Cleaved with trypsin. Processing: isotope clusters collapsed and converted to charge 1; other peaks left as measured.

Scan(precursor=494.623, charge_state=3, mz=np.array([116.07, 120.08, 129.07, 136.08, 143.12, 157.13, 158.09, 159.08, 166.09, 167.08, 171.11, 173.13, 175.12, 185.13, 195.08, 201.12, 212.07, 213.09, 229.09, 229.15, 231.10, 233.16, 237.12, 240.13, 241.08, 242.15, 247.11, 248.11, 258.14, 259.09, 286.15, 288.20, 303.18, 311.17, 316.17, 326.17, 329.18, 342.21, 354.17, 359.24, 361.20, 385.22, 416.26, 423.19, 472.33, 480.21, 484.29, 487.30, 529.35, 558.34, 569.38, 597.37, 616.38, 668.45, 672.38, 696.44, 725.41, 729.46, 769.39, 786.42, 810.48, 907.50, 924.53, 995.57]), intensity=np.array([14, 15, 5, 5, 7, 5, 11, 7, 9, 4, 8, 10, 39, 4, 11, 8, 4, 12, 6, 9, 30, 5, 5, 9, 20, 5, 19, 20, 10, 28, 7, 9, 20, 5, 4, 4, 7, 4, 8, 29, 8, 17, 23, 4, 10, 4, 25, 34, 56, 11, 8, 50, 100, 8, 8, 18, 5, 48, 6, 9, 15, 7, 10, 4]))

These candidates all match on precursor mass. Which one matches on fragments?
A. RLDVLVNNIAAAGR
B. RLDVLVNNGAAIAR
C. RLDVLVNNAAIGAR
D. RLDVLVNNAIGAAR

The answer is RLDVLVNNAAIGAR, option C.

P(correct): 99%
Marked peaks: 175.12 y1 | 303.18 y3 | 416.26 y4 | 487.30 y5 | 558.34 y6 | 672.38 y7 | 786.42 y8 | 385.22 b3 | 484.29 b4 | 597.37 b5 | 696.44 b6 | 810.48 b7 | 924.53 b8 | 995.57 b9 | 158.09 y1-NH3 | 286.15 y3-NH3 | 769.39 y8-NH3 | 907.50 b8-NH3 | 569.38 a5 | 668.45 a6 | 242.15 int(AIG)